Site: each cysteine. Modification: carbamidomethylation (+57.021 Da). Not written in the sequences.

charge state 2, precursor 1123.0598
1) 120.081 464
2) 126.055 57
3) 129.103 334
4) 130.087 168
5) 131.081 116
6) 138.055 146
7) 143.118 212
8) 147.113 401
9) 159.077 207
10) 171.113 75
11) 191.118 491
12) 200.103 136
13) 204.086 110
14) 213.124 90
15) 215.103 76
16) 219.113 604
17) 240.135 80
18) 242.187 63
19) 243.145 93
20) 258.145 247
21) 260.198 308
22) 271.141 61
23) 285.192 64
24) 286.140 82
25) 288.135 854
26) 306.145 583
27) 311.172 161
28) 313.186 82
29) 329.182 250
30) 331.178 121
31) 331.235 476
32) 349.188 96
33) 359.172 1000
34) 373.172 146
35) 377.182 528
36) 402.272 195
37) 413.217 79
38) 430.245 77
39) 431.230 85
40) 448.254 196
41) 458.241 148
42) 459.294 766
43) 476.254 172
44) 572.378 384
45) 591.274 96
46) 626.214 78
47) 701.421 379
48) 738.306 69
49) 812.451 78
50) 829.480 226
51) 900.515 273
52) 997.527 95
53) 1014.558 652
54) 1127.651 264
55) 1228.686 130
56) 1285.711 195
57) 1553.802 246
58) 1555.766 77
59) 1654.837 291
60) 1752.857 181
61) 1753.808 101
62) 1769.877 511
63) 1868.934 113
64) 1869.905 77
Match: AFSAVDTD[-18.0106]GNGTINAQELGAALK
Certainty: fairly high
PTMs: dehydration on D8 | Calculated monoisotopic mass: 2244.1022 Da | Mass error: +1.3 ppm | Measured neutral mass: 2244.105 Da
Annotation: 147.113 -> y1 | 260.198 -> y2 | 331.235 -> y3 | 402.272 -> y4 | 459.294 -> y5 | 572.378 -> y6 | 701.421 -> y7 | 829.480 -> y8 | 900.515 -> y9 | 1014.558 -> y10 | 1127.651 -> y11 | 1228.686 -> y12 | 1285.711 -> y13 | 1553.802 -> y16 | 1654.837 -> y17 | 1769.877 -> y18 | 1868.934 -> y19 | 219.113 -> b2 | 306.145 -> b3 | 377.182 -> b4 | 476.254 -> b5 | 591.274 -> b6 | 129.103 -> y1-H2O | 130.087 -> y1-NH3 | 242.187 -> y2-H2O | 812.451 -> y8-NH3 | 997.527 -> y10-NH3 | 1752.857 -> y18-NH3 | 288.135 -> b3-H2O | 359.172 -> b4-H2O | 458.241 -> b5-H2O | 191.118 -> a2 | 349.188 -> a4 | 448.254 -> a5 | 131.081 -> SA-CO internal | 143.118 -> AV-CO internal | 159.077 -> SA internal | 171.113 -> AV internal | 200.103 -> AQ internal | 215.103 -> VD internal | 240.135 -> SAV-H2O internal | 258.145 -> SAV internal | 286.140 -> AVD internal | 311.172 -> TIN-H2O internal | 313.186 -> LGAA internal | 329.182 -> TIN internal | 373.172 -> SAVD internal | 120.081 -> imm. F

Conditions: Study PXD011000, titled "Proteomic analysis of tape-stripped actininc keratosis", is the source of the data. The analysed material came from Homo sapiens. Conditions of this sample: material: skin stratum corneum (tape strip); clinical group: actinic keratosis lesion. Proteolytic enzyme: trypsin. Spectra were recorded on Q Exactive using HCD fragmentation.